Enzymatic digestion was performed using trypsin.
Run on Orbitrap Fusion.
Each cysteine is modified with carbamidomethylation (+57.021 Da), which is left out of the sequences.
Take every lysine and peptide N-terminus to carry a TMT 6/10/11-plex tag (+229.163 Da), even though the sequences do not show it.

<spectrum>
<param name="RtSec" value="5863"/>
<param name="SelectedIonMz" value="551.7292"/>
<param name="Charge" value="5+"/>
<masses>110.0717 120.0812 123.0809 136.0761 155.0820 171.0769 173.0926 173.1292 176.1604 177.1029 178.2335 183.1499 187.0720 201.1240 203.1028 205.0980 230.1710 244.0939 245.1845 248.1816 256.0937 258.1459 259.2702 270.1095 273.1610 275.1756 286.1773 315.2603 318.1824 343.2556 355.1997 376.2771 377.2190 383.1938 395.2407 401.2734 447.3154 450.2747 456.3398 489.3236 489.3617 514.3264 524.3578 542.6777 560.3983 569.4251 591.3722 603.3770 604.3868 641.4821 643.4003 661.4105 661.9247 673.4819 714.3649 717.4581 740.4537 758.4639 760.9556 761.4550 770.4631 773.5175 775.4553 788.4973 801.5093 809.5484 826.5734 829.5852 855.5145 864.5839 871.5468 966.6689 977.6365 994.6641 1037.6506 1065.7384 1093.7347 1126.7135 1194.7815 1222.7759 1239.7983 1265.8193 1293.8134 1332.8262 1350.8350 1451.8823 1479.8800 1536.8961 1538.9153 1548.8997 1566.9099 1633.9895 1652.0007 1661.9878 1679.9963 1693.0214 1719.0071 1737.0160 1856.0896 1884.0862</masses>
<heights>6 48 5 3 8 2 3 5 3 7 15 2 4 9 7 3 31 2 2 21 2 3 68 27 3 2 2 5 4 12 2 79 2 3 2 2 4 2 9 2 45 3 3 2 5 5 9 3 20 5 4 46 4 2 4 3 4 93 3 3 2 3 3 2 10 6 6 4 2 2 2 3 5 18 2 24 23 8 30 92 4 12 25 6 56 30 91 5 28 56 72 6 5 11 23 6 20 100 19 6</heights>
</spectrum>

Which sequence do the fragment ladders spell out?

The neutral mass is 2753.610 Da for the 5+ precursor at m/z 551.7292.

Starting from water plus a proton (19.018), the y series reads from the C-terminus:
y1 376.2771: +357.2593 = K(+229.16)
y2 489.3617: +113.0846 = L/I
y3 604.3868: +115.0251 = D
y4 661.4105: +57.0237 = G
y5 758.4639: +97.0534 = P
y6 871.5468: +113.0829 = L/I
Spacing between the final y ion and MH+: 1883.07 = a stretch that the mass alone does not identify

The b series is read from the N-terminus and starts from a proton (1.007):
b1 343.2556: +342.2483 = L/I with the terminal +229.16
b2 456.3398: +113.0842 = L/I
b3 569.4251: +113.0853 = L/I
b5 826.5734: +257.1483 = a gap that could be R + T
b7 994.6641: +168.0907 = a gap that could be A + P
b8 1093.7347: +99.0706 = V
b9 1222.7759: +129.0412 = E
b10 1293.8134: +71.0375 = A
b11 1350.8350: +57.0216 = G
b12 1479.8800: +129.0450 = E
b13 1566.9099: +87.0299 = S
b14 1679.9963: +113.0864 = L/I
b15 1737.0160: +57.0197 = G
b16 1884.0862: +147.0702 = F

Partial sequence: LLL[257.1483 Da][168.0907 Da]VEAGESLGFLPGDLK. L = Leu or Ile.

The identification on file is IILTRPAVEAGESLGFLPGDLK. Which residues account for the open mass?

TR accounts for the 257.1483 gap (calc. 257.149).
PA accounts for the 168.0907 gap (calc. 168.090).
Peptide mass: 2753.610 Da (calculated).

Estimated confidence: 99%
Peak assignments: 1737.0160 [b(15)+], 758.4639 [y(5)+], 1222.7759 [b(9)+], 1479.8800 [b(12)+], 376.2771 [y(1)+], 1566.9099 [b(13)+], 1548.8997 [b(13)-H2O+], 1350.8350 [b(11)+], 120.0812 [F immonium], 661.4105 [y(4)+], 489.3617 [y(2)+], 230.1710 [intact tag], 1451.8823 [a(12)+], 1194.7815 [a(9)+], 1538.9153 [a(13)+], 270.1095 [internal PGD], 1293.8134 [b(10)+], 1065.7384 [a(8)+], 1093.7347 [b(8)+], 1679.9963 [b(14)+], 1719.0071 [b(15)-H2O+], 604.3868 [y(3)+], 1856.0896 [a(16)+], 994.6641 [b(7)+], 343.2556 [b(1)+], 1265.8193 [a(10)+], 1661.9878 [b(14)-H2O+], 201.1240 [internal SL], 456.3398 [b(2)+], 155.0820 [internal PG], 177.1029 [internal GF-CO], 826.5734 [b(5)+], 1332.8262 [b(11)-H2O+], 809.5484 [b(5)-NH3+], 1884.0862 [b(16)+], 1652.0007 [a(14)+], 977.6365 [b(7)-NH3+], 315.2603 [a(1)+], 173.1292 [internal SL-CO], 569.4251 [b(3)+], 643.4003 [y(4)-H2O+], 187.0720 [internal GE], 318.1824 [internal LGF], 205.0980 [internal GF], 966.6689 [a(7)+], 603.3770 [b(9)-NH3++], 383.1938 [internal LPGD], 258.1459 [internal SLG], 871.5468 [y(6)+], 489.3236 [b(7)-NH3++], 245.1845 [y(2)++]